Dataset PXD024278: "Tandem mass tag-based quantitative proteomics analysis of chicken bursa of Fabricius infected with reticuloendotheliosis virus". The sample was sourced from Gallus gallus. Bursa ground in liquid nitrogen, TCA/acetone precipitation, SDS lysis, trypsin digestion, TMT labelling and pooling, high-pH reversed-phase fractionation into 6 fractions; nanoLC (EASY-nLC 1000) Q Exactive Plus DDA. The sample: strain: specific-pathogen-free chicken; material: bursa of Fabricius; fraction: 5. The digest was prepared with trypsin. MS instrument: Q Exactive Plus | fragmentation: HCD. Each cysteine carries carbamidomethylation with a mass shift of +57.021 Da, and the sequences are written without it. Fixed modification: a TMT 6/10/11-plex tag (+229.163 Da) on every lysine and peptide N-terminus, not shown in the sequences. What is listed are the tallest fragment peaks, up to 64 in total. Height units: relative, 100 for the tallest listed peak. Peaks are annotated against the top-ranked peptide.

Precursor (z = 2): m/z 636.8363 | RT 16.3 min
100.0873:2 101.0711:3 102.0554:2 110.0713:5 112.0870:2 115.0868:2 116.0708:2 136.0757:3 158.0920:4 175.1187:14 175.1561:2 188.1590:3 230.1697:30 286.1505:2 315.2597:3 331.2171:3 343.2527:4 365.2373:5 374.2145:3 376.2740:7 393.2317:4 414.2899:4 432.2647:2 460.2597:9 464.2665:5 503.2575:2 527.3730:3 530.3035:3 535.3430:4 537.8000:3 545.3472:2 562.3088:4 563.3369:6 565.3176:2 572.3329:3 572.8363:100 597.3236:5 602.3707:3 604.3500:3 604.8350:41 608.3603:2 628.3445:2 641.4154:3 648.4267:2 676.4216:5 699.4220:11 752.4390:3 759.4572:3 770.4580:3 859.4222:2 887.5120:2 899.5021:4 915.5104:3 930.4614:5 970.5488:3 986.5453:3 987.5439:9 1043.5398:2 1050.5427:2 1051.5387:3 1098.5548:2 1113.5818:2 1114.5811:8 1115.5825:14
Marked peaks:
m/z 101.0711: imm Q
m/z 112.0870: imm R-NH3
m/z 136.0757: imm Y
m/z 158.0920: y1-NH3
m/z 175.1187: y1
m/z 230.1697: whole tag
m/z 365.2373: a1
m/z 393.2317: b1
m/z 464.2665: b2
m/z 535.3430: a3
m/z 563.3369: b3
m/z 604.8350: p-CH4SO^2+
m/z 648.4267: a4
m/z 676.4216: b4
m/z 759.4572: b5-CH4SO
m/z 887.5120: b6-CH4SO
m/z 1098.5548: b7
Proposed peptide: YAVLM[Oxidation]QM[Oxidation]R [0.90]
Modifications: oxidation on M5 and oxidation on M7; Chemical formula: C52[13C]4H94N13[15N]O15S2; Precursor error: +0.9 ppm; Share of listed intensity explained: 33%; Measured neutral mass: 1271.658 Da; Residues whose order the peaks leave open: M5-M7
Looks chimeric with: LALNEEAQR [z=2] - y3 374.2145, b2 414.2899, y4 503.2575, b3 527.3730, b4 641.4154, b5 770.4580, y7 859.4222, b6 899.5021, y8 930.4614